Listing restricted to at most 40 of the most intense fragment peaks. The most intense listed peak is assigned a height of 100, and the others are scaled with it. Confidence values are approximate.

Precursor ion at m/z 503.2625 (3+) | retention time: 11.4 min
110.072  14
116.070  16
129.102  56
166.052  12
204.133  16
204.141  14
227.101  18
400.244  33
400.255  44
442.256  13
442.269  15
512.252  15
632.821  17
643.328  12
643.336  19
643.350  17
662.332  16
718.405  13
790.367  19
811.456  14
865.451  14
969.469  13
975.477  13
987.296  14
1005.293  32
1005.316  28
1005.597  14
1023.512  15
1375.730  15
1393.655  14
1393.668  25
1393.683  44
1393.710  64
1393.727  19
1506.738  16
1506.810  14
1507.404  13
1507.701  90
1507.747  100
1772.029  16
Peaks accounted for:
  204.133 y2+
  400.255 y4+
  643.336 y7+
  662.332 y12++
  718.405 b6+
  790.367 y8+
  865.451 b7+
Peptide call: IAKYEIM[Oxidation]DGAPVKG
How sure: fairly high, 90%
Modified residues: oxidation on M7
Elemental formula: C67H110N16O21S
Precursor error: -6.3 ppm
Matched intensity: 15%
Source protein: Vacuolar protein sorting-associated protein 26A (VPS26A, O75436)
Species: Homo sapiens
Observed mass: 1506.766 Da
Order not shown by the fragments: I1-A2, K3-I6, D8-A10, P11-V12, K13-G14

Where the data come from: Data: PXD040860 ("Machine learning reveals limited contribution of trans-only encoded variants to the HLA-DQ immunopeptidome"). The sample is from Homo sapiens. Sample conditions: run type: fraction series; strain: IHW09084; material: HLA-homozygous B lymphoblastoid cells; medium: RPMI with 15% fetal bovine serum and sodium pyruvate; extract: HLA-DQ-bound peptides (SPVL3 antibody affinity eluate); fraction: RP-HPLC fraction 19. The peptides were not produced by a protease digestion step. Instrument = TripleTOF 5600.